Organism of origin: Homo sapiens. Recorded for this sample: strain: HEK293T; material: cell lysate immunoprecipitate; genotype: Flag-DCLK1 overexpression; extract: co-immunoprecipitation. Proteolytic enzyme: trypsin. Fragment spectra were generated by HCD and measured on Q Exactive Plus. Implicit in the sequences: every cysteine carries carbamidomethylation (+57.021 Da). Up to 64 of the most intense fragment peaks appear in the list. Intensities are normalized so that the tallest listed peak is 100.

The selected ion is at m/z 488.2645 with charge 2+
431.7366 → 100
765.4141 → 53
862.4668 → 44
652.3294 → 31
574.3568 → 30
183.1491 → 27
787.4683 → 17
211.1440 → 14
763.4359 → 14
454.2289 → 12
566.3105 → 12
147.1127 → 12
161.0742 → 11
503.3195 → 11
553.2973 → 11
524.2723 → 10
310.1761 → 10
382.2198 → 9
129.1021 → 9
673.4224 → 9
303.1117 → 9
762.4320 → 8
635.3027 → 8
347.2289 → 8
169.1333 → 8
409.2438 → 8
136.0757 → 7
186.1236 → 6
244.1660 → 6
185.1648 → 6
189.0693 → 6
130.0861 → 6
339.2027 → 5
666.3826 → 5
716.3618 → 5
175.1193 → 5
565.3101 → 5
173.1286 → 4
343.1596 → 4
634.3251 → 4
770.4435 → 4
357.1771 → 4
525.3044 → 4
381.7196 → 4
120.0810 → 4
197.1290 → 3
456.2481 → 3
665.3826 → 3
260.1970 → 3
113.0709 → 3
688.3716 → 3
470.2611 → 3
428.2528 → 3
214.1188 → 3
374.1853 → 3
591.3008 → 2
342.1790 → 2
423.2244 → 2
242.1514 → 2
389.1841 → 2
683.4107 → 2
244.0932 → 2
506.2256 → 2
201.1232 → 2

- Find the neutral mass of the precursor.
  Taking the proton mass 1.00728 off the m/z and then multiplying by 2 gives 974.514 Da.

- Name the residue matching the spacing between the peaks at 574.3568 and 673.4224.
  Gap of 99.0656 observed, consistent with residue mass 99.0684 for valine (V).

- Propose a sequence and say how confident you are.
  GMNVAGVSLK (0.90)

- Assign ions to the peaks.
  147.1127 (y1), 260.1970 (y2), 347.2289 (y3), 503.3195 (y5), 574.3568 (y6), 673.4224 (y7), 787.4683 (y8), 189.0693 (b2), 303.1117 (b3), 129.1021 (y1-H2O), 130.0861 (y1-NH3), 770.4435 (y8-NH3), 161.0742 (a2)

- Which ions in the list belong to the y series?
  y1, y2, y3, y5, y6, y7 and y8.

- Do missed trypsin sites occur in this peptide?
  There are none.

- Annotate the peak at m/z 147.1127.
  The signal at m/z 147.1127 is annotated y1: the last residue (K), charge 1+.

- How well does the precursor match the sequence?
  The mass error is -7.6 ppm, as the calculated m/z is 488.2682.